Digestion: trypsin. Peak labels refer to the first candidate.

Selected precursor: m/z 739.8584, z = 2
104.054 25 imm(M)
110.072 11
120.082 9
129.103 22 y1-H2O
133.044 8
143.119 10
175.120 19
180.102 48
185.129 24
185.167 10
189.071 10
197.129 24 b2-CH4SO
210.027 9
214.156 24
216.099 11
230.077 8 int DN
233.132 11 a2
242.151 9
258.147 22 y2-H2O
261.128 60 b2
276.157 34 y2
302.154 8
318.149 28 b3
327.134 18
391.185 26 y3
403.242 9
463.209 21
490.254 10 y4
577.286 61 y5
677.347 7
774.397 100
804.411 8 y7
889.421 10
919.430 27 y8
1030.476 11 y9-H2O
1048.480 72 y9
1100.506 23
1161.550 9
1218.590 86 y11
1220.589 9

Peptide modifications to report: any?
Yes. Present: oxidation on M2.

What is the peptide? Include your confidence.
LM(ox)GIEDNISVDEK
Reliability: confident

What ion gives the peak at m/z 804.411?
At m/z 804.411 the ion is y7, which denotes the last 7 residues (NISVDEK), charge 1+.

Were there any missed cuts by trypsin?
Missed sites: 0.